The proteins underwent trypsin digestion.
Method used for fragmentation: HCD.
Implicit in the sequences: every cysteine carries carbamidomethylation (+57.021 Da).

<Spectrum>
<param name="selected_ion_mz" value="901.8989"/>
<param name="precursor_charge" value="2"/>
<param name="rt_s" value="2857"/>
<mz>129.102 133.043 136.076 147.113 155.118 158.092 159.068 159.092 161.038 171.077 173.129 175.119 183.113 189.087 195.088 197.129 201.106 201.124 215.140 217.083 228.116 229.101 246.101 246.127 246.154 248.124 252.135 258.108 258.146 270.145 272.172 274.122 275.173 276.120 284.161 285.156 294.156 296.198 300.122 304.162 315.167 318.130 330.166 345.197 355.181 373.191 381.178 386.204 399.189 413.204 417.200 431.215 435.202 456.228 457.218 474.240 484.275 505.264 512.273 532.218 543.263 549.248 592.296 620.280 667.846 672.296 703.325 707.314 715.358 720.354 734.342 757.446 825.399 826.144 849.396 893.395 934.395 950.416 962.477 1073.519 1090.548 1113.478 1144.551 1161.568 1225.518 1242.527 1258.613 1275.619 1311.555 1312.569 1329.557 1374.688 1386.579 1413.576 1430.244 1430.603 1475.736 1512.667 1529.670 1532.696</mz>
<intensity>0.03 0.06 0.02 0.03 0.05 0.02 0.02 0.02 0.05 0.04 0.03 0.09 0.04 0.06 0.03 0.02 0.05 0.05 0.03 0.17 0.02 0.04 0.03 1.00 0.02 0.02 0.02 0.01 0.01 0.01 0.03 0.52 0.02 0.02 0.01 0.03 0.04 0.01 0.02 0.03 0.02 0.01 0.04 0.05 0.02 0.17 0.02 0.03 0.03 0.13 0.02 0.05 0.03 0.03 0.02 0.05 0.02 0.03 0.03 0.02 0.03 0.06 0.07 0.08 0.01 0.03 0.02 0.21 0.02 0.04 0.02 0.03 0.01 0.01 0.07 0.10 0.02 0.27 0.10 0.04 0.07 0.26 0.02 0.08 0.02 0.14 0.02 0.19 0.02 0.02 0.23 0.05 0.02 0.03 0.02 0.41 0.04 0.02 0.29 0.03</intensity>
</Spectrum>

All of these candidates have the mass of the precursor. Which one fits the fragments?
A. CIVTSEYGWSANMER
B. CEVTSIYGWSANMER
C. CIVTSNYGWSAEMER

Candidate A.

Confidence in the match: secure, 99%
Assignments:
  133.043 a1
  136.076 immonium Y
  158.092 y1-NH3
  159.092 immonium W
  171.077 int(TS-H2O)
  173.129 int(VT-CO)
  175.119 y1
  183.113 int(VT-H2O)
  189.087 int(TS)
  201.124 int(VT)
  217.083 int(SE)
  246.127 a2
  274.122 b2
  300.122 int(TSE-H2O)
  304.162 y2
  318.130 int(TSE)
  345.197 a3
  355.181 b3-H2O
  373.191 b3
  417.200 int(VTSE)
  435.202 y3
  456.228 b4-H2O
  474.240 b4
  532.218 y4-NH3
  543.263 b5-H2O
  549.248 y4
  620.280 y5
  672.296 b6-H2O
  707.314 y6
  893.395 y7
  950.416 y8
  1113.478 y9
  1242.527 y10
  1311.555 y11-H2O
  1312.569 y11-H2O iso1
  1329.557 y11
  1413.576 y12-NH3
  1430.603 y12
  1529.670 y13